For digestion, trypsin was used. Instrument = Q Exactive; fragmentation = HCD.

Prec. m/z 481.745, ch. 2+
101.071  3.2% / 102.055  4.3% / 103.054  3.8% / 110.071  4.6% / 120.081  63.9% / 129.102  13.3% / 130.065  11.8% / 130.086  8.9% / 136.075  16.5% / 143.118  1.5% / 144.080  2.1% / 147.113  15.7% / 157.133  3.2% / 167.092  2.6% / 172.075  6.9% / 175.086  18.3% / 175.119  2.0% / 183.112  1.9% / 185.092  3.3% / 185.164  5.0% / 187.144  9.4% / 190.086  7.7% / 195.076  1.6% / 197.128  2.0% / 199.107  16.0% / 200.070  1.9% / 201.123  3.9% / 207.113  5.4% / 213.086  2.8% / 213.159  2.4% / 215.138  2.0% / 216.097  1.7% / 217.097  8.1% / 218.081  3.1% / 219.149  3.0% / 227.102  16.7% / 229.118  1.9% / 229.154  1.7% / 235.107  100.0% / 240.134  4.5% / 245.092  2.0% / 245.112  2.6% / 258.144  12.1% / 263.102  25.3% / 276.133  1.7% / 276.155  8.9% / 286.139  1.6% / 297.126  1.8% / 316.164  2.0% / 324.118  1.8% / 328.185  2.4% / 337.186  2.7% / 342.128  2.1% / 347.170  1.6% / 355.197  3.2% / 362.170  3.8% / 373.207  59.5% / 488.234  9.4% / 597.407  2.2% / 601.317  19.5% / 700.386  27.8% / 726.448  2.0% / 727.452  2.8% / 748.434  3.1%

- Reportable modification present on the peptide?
  No, there is none to report.

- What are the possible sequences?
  {"DFVLDPEK": 0.99}

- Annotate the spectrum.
  102.055 is immonium E, 120.081 is immonium F, 129.102 is y1-H2O, 130.086 is y1-NH3, 147.113 is y1, 185.092 is internal-DP-CO, 185.164 is internal-VL-CO, 199.107 is internal-PE-CO, 201.123 is internal-LD-CO, 213.086 is internal-DP, 213.159 is internal-VL, 227.102 is internal-PE, 229.118 is internal-LD, 235.107 is a2, 245.092 is b2-H2O, 258.144 is y2-H2O, 263.102 is b2, 276.155 is y2, 324.118 is internal-DPE-H2O, 328.185 is internal-VLD, 342.128 is internal-DPE, 355.197 is y3-H2O, 362.170 is b3, 373.207 is y3, 488.234 is y4, 601.317 is y5, 700.386 is y6